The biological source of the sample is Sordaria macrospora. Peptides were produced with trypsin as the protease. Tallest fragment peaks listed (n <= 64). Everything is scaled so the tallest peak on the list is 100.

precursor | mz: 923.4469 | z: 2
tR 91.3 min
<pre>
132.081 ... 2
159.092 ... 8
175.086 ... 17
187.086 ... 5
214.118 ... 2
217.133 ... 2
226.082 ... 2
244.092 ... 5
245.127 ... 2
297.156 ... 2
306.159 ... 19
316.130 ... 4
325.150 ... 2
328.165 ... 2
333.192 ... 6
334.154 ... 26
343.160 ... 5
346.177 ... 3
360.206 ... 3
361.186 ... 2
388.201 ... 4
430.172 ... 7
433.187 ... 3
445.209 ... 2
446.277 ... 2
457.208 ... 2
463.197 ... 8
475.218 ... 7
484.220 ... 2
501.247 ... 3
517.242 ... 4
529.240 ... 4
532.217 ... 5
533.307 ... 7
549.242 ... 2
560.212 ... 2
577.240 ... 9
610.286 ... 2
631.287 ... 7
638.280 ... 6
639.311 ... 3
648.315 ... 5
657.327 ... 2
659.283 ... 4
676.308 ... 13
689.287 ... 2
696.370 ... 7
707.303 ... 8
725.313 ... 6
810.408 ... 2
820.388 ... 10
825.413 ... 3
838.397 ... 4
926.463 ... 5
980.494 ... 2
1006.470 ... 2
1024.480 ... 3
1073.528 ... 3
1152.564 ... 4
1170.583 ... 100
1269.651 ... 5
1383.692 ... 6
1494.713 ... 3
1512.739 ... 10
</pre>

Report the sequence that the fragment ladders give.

With m/z 923.4469 and charge 2+, the precursor has a neutral mass of 1844.879 Da.

Start at 19.018 (water plus a proton) and follow the y series from the C-terminus:
y2 333.192: +314.174 = perhaps K + W (order unknown)
y3 446.277: +113.085 = L/I
y4 533.307: +87.030 = S
y5 696.370: +163.063 = Y
y6 825.413: +129.043 = E
y7 926.463: +101.050 = T
y8 1073.528: +147.065 = F
y9 1170.583: +97.055 = P
y10 1269.651: +99.068 = V
y11 1383.692: +114.041 = N
y12 1512.739: +129.047 = E
Last y -> MH+ (whole peptide): 333.15 = perhaps F + W (order unknown)

Take a proton (1.007) as the start and read the b series from the N-terminus:
b2 334.154: +333.147 = perhaps F + W (order unknown)
b3 463.197: +129.043 = E
b4 577.240: +114.043 = N
b5 676.308: +99.068 = V

So far the sequence reads <gap 333.147>ENVPFTEYSL<gap 314.174>, with masses in place of the unread parts. Any L could be I.

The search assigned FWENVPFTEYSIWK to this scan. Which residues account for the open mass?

Gap 333.147 -> FW (333.148)
Gap 314.174 -> WK (314.174)
Its calculated mass is 1844.877 Da, and the precursor gives 1844.879.

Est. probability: 0.99
Matched peaks: y2 = 333.192, y3 = 446.277, y4 = 533.307, y5 = 696.370, y6 = 825.413, y7 = 926.463, y8 = 1073.528, y9 = 1170.583, y10 = 1269.651, y11 = 1383.692, y12 = 1512.739, b2 = 334.154, b3 = 463.197, b4 = 577.240, b5 = 676.308, y9-H2O = 1152.564, y12-H2O = 1494.713, b4-NH3 = 560.212, b5-NH3 = 659.283, a2 = 306.159, a4 = 549.242, a5 = 648.315, int NV = 214.118, int PF-CO = 217.133, int EN-H2O = 226.082, int EN = 244.092, int PF = 245.127, int WE = 316.130, int ENV-H2O = 325.150, int PFT-H2O = 328.165, int ENV = 343.160, int PFT = 346.177, int WEN = 430.172, int PFTE = 475.218, int WENV = 529.240, int PFTEY = 638.280, int PFTEYS = 725.313, Imm-W = 159.092